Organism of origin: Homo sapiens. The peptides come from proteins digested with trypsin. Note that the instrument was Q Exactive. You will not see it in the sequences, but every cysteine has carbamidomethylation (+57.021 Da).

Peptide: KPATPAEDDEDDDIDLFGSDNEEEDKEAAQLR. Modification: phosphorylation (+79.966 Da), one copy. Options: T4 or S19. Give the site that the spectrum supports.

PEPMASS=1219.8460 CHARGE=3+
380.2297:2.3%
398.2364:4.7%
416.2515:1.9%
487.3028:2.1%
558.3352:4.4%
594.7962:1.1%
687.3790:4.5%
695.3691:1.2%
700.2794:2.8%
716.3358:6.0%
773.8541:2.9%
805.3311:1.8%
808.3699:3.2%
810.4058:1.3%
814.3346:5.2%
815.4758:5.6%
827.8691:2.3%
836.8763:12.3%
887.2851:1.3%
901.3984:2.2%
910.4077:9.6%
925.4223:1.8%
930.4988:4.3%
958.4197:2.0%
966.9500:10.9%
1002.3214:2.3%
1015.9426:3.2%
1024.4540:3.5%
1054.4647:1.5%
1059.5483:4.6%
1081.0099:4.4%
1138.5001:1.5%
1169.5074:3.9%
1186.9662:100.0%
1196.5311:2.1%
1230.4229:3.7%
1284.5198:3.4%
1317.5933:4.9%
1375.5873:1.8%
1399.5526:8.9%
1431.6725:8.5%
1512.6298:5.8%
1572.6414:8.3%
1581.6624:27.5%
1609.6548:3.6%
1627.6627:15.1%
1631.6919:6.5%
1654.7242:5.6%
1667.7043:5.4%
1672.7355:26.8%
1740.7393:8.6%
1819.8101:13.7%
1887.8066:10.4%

The peptide is KPATPAEDDEDDDIDLFGS[+79.9663]DNEEEDKEAAQLR, with the modification on S19. Putting the modification on S19 matches b13 at 1399.5526, b15 at 1627.6627 and b17 at 1887.8066; putting it on T4 does not.

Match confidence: very high, 99%
Peak identities: 380.2297 [b4-H2O]; 398.2364 [b4]; 487.3028 [y4]; 558.3352 [y5]; 594.7962 [y10^2]; 687.3790 [y6]; 695.3691 [b7]; 700.2794 [b13^2]; 716.3358 [y12^2]; 773.8541 [y13^2]; 805.3311 [b15-H2O^2]; 808.3699 [y14-H3PO4^2]; 810.4058 [b8]; 814.3346 [b15^2]; 815.4758 [y7]; 836.8763 [y15-H3PO4^2]; 910.4077 [y16-H3PO4^2]; 925.4223 [b9]; 930.4988 [y8]; 966.9500 [y17-H3PO4^2]; 1015.9426 [y17^2]; 1024.4540 [y18-H3PO4^2]; 1054.4647 [b10]; 1059.5483 [y9]; 1081.0099 [y19-H3PO4^2]; 1138.5001 [y20-H3PO4^2]; 1169.5074 [b11]; 1284.5198 [b12]; 1375.5873 [y24-H3PO4^2]; 1399.5526 [b13]; 1431.6725 [y12]; 1512.6298 [b14]; 1572.6414 [b29-H3PO4^2]; 1581.6624 [y28-H3PO4^2]; 1609.6548 [b15-H2O]; 1627.6627 [b15]; 1667.7043 [y30-H3PO4^2]; 1672.7355 [y15-H3PO4]; 1740.7393 [b16]; 1819.8101 [y16-H3PO4]; 1887.8066 [b17]